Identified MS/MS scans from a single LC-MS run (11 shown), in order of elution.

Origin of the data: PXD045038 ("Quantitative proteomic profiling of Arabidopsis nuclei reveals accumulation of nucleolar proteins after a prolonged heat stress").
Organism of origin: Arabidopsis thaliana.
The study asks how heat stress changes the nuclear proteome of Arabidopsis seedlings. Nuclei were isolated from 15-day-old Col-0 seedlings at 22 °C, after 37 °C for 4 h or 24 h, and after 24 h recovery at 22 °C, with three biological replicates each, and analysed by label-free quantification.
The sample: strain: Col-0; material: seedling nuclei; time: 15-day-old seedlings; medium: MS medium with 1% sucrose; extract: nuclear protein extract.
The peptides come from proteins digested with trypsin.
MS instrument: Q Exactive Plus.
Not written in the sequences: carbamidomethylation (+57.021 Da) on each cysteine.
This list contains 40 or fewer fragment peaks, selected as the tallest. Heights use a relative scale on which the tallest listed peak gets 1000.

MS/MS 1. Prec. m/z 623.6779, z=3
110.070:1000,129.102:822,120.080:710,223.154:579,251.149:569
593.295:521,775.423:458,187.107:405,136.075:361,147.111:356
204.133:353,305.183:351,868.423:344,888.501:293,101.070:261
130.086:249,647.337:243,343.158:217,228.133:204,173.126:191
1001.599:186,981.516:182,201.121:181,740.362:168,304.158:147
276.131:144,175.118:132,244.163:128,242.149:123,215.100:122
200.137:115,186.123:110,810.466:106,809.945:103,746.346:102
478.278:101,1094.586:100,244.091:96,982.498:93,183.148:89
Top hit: HLNLDFQLIKDQVTGK
Confidence in the match: 0.99
Monoisotopic mass: 1868.0156 Da
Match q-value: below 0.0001
Peak labels: 101.070 is imm Q; 110.070 is imm H; 120.080 is imm F; 129.102 is y1-H2O; 130.086 is y1-NH3; 147.111 is y1; 173.126 is int. VT-CO; 186.123 is y2-H2O; 187.107 is y2-NH3; 200.137 is int. LN-CO; 201.121 is int. VT; 204.133 is y2; 223.154 is a2; 228.133 is int. LN; 242.149 is int. QL; 244.091 is int. DQ; 251.149 is b2; 276.131 is int. FQ; 305.183 is y3; 343.158 is int. NLD; 478.278 is b4; 593.295 is b5; 647.337 is y6; 740.362 is b6; 775.423 is y7; 809.945 is y14++; 868.423 is b7; 888.501 is y8; 981.516 is b8; 1001.599 is y9; 1094.586 is b9

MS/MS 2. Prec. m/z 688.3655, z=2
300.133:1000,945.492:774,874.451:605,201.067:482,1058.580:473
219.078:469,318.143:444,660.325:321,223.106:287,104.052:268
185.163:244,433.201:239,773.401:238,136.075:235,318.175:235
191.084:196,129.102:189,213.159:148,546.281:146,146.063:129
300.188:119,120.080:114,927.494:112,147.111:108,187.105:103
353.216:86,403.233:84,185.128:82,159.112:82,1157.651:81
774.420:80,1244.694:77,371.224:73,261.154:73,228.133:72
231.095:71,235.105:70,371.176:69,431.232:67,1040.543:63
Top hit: MSVLATLNLDGNK
Confidence in the match: 0.99
Monoisotopic mass: 1374.7177 Da
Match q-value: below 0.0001
Peak labels: 104.052 is imm M; 129.102 is y1-H2O; 147.111 is y1; 159.112 is int. SV-CO; 185.128 is int. LA; 185.163 is int. VL-CO; 187.105 is int. SV; 191.084 is a2; 201.067 is b2-H2O; 213.159 is int. VL; 219.078 is b2; 228.133 is int. LN; 261.154 is y2; 300.133 is b3-H2O; 300.188 is int. SVL; 318.143 is b3; 318.175 is y3; 371.224 is int. SVLA; 403.233 is a4; 431.232 is b4; 433.201 is y4; 546.281 is y5; 660.325 is y6; 773.401 is y7; 874.451 is y8; 927.494 is y9-H2O; 945.492 is y9; 1040.543 is b10-H2O; 1058.580 is y10; 1157.651 is y11; 1244.694 is y12

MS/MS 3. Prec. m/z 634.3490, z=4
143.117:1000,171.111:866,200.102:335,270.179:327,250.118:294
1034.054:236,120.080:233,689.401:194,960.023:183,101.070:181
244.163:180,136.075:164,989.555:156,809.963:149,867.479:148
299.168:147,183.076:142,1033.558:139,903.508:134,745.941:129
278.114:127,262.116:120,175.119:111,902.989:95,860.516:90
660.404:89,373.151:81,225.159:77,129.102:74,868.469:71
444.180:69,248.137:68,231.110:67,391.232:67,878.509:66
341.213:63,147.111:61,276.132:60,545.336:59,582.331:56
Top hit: AVVAQFNADQLLTERPHVSALVR
Confidence in the match: 0.99
Monoisotopic mass: 2533.3765 Da
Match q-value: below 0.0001
Peak labels: 101.070 is imm Q; 120.080 is imm F; 143.117 is a2; 171.111 is b2; 175.119 is y1; 200.102 is int. AQ; 248.137 is int. QF-CO; 262.116 is int. FN; 270.179 is b3; 276.132 is int. QF; 299.168 is int. VAQ; 341.213 is b4; 391.232 is y7++; 545.336 is y5; 582.331 is y10++; 689.401 is y12++; 745.941 is y13++; 809.963 is y14++; 860.516 is y8-H2O; 867.479 is y15++; 868.469 is b16-H2O++; 878.509 is y8; 902.989 is y16++; 960.023 is y17++; 1033.558 is y18++; 1034.054 is y18++ iso1

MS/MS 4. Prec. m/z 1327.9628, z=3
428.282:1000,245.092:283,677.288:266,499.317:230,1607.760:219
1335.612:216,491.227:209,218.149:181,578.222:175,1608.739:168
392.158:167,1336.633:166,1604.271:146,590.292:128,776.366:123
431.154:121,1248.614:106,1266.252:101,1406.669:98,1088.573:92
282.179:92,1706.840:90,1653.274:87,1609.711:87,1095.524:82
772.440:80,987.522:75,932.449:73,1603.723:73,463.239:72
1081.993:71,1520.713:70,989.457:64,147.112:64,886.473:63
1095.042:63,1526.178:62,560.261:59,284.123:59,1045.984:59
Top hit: DAPM[+15.9949]FVVGVNEHEYKSDLDIVSNASCTTNCLAPLAK
Confidence in the match: 0.99
Monoisotopic mass: 3980.8594 Da
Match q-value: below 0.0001
Peak labels: 147.112 is y1; 218.149 is y2; 245.092 is int. PM[+15.9949]; 282.179 is int. LAP; 284.123 is b3; 392.158 is int. PM[+15.9949]F; 428.282 is y4; 431.154 is b4; 491.227 is int. PM[+15.9949]FV; 499.317 is y5; 578.222 is b5; 677.288 is b6; 772.440 is y7; 776.366 is b7; 886.473 is y8; 932.449 is b9; 987.522 is y9; 1081.993 is b19++; 1088.573 is y10; 1248.614 is y11; 1335.612 is y12; 1406.669 is y13; 1520.713 is y14; 1603.723 is y29++; 1607.760 is y15; 1653.274 is y30++; 1706.840 is y16

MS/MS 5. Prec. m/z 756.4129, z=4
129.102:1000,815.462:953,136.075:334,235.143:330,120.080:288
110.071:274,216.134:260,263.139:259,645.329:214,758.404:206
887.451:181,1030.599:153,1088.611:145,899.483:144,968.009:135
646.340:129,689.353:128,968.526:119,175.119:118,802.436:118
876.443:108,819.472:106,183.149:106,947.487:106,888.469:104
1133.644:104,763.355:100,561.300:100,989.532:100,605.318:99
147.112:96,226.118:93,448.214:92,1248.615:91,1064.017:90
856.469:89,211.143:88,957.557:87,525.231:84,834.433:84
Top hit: KDFGSIDILVHSLANGPEVSKPLLETSR
Confidence in the match: 0.90
Monoisotopic mass: 3021.6135 Da
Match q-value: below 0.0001
Peak labels: 110.071 is imm H; 120.080 is imm F; 175.119 is y1; 183.149 is int. PL-CO; 211.143 is int. PL; 216.134 is a2; 226.118 is b2-H2O; 448.214 is b4; 605.318 is y5; 763.355 is b7; 815.462 is y7; 834.433 is b16++; 876.443 is b8; 899.483 is y17++; 947.487 is b18++; 968.009 is y18++; 989.532 is b9; 1030.599 is y9; 1088.611 is b10

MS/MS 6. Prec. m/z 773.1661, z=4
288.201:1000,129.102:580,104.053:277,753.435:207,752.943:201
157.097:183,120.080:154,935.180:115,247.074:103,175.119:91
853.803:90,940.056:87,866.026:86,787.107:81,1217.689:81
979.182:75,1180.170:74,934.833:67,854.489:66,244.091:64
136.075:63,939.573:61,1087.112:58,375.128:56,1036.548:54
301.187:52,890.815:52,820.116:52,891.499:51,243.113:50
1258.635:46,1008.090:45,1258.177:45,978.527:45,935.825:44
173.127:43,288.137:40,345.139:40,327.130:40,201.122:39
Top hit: GVMDQTVGEGTHFLIPILQRPHIFDIR
Confidence in the match: 0.90
Monoisotopic mass: 3088.6280 Da
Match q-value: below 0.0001
Peak labels: 104.053 is imm M; 120.080 is imm F; 129.102 is a2; 157.097 is b2; 173.127 is int. TV-CO; 175.119 is y1; 201.122 is int. TV; 244.091 is int. DQ; 247.074 is int. MD; 288.137 is b3; 288.201 is y2; 327.130 is int. DQT-H2O; 345.139 is int. DQT; 752.943 is y12++; 787.107 is y20+++; 820.116 is y21+++; 853.803 is y22+++; 866.026 is y14++; 934.833 is b25+++; 939.573 is y15++; 978.527 is y25+++; 1008.090 is y16++; 1087.112 is y18++; 1180.170 is y20++

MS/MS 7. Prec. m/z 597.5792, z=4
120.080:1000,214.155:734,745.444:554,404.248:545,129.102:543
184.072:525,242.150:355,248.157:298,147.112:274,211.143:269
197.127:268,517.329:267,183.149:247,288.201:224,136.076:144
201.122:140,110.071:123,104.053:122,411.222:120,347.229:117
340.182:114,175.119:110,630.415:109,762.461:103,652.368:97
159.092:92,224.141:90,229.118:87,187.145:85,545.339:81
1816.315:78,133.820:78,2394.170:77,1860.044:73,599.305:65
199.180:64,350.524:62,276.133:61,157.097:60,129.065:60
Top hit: QIPIEAVFQKDEMIDIIGVTK
Confidence in the match: 0.90
Monoisotopic mass: 2386.2818 Da
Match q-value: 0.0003
Peak labels: 104.053 is imm M; 120.080 is imm F; 129.102 is y1-H2O; 147.112 is y1; 157.097 is int. GV; 183.149 is int. IP-CO; 201.122 is int. VT; 211.143 is int. IP; 214.155 is a2; 224.141 is b2-H2O; 229.118 is int. ID; 242.150 is b2; 248.157 is y2; 276.133 is int. FQ; 340.182 is int. PIE; 347.229 is y3; 404.248 is y4; 411.222 is int. PIEA; 517.329 is y5; 630.415 is y6; 652.368 is b6; 745.444 is y7

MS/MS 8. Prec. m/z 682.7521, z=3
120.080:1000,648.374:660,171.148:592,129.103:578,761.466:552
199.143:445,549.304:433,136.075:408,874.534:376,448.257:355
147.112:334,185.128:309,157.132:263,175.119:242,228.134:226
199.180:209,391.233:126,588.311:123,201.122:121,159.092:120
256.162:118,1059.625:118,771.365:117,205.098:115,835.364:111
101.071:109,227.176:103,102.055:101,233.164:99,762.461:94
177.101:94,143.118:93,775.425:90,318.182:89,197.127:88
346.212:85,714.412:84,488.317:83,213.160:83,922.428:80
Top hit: VVFLKQLSSGLLLVTGPFK
Confidence in the match: 0.99
Monoisotopic mass: 2045.2289 Da
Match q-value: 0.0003
Peak labels: 101.071 is imm Q; 120.080 is imm F; 129.103 is y1-H2O; 147.112 is y1; 171.148 is a2; 199.143 is b2; 199.180 is int. LL-CO; 201.122 is int. LS; 213.160 is int. LV; 227.176 is int. LL; 346.212 is b3; 391.233 is y3; 448.257 is y4; 549.304 is y5; 648.374 is y6; 761.466 is y7; 874.534 is y8; 1059.625 is b10

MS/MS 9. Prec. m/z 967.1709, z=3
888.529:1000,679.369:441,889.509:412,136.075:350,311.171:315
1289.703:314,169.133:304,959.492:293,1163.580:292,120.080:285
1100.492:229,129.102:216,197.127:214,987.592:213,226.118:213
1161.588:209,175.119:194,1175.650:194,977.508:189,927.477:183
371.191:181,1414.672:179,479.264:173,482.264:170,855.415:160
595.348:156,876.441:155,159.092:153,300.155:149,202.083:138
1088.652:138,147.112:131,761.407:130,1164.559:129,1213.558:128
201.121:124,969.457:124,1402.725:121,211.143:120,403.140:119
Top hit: YCPHALINMISNPVNSTVPIAAEIFK
Confidence in the match: 0.90
Monoisotopic mass: 2898.4772 Da
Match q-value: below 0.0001
Peak labels: 120.080 is imm F; 129.102 is y1-H2O; 136.075 is imm Y; 147.112 is y1; 311.171 is int. NPV; 403.140 is b3-H2O; 855.415 is b7; 888.529 is y8; 969.457 is b8; 987.592 is y9; 1088.652 is y10; 1100.492 is b9; 1175.650 is y11; 1289.703 is y12; 1414.672 is b12

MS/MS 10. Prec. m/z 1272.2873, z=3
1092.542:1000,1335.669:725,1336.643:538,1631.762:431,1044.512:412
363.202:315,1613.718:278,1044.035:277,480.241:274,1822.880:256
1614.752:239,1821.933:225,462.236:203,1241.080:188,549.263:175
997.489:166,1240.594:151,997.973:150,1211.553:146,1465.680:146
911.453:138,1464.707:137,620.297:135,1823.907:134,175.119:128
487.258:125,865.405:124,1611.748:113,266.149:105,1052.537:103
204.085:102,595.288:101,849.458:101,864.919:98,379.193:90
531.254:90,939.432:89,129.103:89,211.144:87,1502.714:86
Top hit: [-17.0265]-QPIGTSAQSDKDYKEPPPAPLFEPGELASWSFWR
Confidence in the match: 0.90
Monoisotopic mass: 3813.8315 Da
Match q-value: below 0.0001
Peak labels: 175.119 is y1; 211.144 is int. PI; 266.149 is int. PPA; 363.202 is int. PPPA; 379.193 is b4; 462.236 is b5-H2O; 480.241 is b5; 487.258 is int. PLFE; 549.263 is b6-H2O; 595.288 is y4; 620.297 is b7-H2O; 864.919 is b16++; 911.453 is y15++; 939.432 is y7; 997.489 is b19++; 1044.035 is y18++; 1052.537 is y8; 1092.542 is y19++; 1211.553 is b12; 1240.594 is b23++; 1335.669 is y11; 1464.707 is y12; 1465.680 is b28-NH3++; 1502.714 is b14; 1611.748 is y13; 1613.718 is b15-H2O; 1614.752 is b15-NH3; 1631.762 is b15

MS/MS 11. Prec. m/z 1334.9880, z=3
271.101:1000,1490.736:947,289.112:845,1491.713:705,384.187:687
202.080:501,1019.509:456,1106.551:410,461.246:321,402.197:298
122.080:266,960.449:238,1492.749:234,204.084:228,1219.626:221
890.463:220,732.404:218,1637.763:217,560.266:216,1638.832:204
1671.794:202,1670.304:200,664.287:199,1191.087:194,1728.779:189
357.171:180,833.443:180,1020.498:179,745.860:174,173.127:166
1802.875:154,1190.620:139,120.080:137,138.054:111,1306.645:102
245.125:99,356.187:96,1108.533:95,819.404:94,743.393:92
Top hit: SNSIFDPFSLDVWDPFKELQFPSSLSGETSAITNAR
Confidence in the match: 0.90
Monoisotopic mass: 4001.9323 Da
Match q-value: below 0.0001
Peak labels: 120.080 is imm F; 202.080 is b2; 245.125 is int. PF; 271.101 is b3-H2O; 289.112 is b3; 384.187 is b4-H2O; 402.197 is b4; 461.246 is y4; 560.266 is int. PFSLD; 664.287 is b6; 732.404 is y7; 819.404 is y16++; 833.443 is y8; 1019.509 is y10; 1106.551 is y11; 1108.533 is b10; 1190.620 is y22++; 1219.626 is y12; 1306.645 is y13; 1490.736 is y15; 1492.749 is b26++; 1670.304 is y30++